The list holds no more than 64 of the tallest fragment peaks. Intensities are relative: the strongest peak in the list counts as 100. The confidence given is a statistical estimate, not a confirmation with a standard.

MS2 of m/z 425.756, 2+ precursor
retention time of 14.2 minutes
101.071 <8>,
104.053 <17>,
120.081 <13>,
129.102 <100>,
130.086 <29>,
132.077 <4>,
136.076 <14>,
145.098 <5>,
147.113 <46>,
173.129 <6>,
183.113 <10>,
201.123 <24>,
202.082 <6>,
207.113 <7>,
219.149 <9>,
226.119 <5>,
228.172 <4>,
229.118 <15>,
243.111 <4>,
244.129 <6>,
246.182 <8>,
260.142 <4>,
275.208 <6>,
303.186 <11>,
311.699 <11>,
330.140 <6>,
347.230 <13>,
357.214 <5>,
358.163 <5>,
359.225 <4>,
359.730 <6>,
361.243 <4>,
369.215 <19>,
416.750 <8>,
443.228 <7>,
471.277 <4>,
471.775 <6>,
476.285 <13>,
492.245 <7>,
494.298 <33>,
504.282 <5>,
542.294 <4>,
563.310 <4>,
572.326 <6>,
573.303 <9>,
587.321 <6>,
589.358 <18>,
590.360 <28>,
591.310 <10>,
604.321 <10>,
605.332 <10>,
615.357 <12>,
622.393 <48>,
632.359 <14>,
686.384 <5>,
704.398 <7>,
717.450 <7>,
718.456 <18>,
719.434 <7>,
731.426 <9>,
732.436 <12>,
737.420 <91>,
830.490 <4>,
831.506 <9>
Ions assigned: 147.113 y1 +K | 246.182 y2 +V | 347.230 y3 +T | 494.298 y4 +F | 622.393 y5 +K | 311.699 y5(2+) | 737.420 y6 +D | 369.215 y6(2+) | 229.118 b2 +LD | 357.214 b3 +K | 504.282 b4 +F | 605.332 b5 +T | 704.398 b6 +V | 129.102 y1-H2O | 130.086 y1-NH3 | 228.172 y2-H2O | 476.285 y4-H2O | 303.186 y5-NH3(2+) | 244.129 b4-NH3(2+) | 587.321 b5-H2O | 686.384 b6-H2O | 201.123 a2 | 416.750 precursor-H2O(2+) | 492.245 internal-DKFT | 120.081 immonium F
Leading candidate: LDKFTVK
Confidence: almost certain, 99%
Modified residues: none | Elemental formula: C40H67N9O11 | Bond coverage: 6 of 6 | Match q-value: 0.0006 | Taxon: Cellulophaga lytica
Probably co-isolated: LSNQVVEEVKK/3 at m/z 424.91, with 275.208 y2 | 443.228 b4 | 542.294 b5 | 632.359 y5 | 731.426 y6

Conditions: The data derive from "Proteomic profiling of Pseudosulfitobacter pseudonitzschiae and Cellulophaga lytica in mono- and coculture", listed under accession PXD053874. Organisms in this study: Cellulophaga lytica and Pseudosulfitobacter pseudonitzschiae. Sample details: material: cells from agar colonies; medium: RMAR agar (1.2% agar). Digested with trypsin. Acquisition: HCD on Orbitrap Exploris 480.